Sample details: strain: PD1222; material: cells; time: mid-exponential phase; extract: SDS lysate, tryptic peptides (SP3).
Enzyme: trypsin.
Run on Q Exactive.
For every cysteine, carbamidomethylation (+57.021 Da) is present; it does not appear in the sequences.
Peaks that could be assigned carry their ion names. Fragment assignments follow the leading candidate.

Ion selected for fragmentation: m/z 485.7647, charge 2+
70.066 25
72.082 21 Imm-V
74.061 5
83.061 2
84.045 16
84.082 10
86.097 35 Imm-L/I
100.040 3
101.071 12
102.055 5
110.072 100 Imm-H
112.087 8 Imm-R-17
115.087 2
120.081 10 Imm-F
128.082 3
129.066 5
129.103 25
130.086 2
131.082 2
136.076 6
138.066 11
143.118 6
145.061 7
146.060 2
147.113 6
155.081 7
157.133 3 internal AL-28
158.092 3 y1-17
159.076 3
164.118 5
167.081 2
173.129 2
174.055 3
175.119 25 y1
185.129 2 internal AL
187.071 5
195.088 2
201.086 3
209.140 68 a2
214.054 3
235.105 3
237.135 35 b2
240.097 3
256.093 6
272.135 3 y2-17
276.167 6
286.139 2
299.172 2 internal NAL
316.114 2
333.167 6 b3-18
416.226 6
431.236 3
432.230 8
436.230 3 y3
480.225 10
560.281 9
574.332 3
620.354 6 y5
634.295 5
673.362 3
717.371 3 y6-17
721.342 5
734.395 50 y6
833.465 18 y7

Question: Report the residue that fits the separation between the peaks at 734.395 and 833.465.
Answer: A gap of 99.070 fits valine (V), residue mass 99.068.

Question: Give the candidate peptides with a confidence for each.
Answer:
1) HVNALFNR	0.99

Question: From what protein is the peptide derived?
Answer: Uracil-DNA glycosylase-like domain-containing protein (Pden_2582, A1B575), residues 33 to 40.

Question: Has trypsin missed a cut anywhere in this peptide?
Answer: Missed cleavages: none.

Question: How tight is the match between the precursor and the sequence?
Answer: Calc. m/z 485.7645, error +0.4 ppm.